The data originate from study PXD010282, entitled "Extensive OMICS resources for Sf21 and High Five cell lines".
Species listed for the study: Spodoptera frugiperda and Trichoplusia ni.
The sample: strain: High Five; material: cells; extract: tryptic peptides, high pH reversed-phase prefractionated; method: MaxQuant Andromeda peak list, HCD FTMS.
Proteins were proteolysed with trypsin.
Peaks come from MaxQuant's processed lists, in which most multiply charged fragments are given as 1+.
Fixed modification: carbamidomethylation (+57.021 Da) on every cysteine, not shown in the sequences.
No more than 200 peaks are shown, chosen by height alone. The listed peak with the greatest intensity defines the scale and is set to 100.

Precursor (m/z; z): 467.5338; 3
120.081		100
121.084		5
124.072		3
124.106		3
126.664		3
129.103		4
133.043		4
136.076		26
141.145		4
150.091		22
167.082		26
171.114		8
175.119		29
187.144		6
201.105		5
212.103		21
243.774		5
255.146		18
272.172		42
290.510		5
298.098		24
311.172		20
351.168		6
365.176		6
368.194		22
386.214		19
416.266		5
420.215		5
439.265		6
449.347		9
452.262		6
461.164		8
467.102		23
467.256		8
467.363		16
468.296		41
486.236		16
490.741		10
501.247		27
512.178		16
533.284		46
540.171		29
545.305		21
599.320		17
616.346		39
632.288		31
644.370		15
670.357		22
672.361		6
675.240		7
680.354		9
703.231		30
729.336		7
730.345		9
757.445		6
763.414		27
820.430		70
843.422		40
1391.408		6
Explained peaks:
120.081 immonium F
121.084 immonium F isotope
133.043 immonium C(cam)
136.076 immonium Y
175.119 y(1)
212.103 int(NP)
255.146 y(2)-NH3
272.172 y(2)
298.098 int(CH)
386.214 y(3)
461.164 int(CHY)
490.741 y(7)++
533.284 y(4)
540.171 b(4)-H2O
680.354 y(5)
703.231 b(5)-H2O
843.422 y(6)
Top candidate: EMCHYFFNPR (confidence 99%)
Formula: C63H85N17O16S2 | Monoisotopic mass: 1399.5802 Da | Neutral mass: 1399.580 Da | Order taken from the database: E1-C3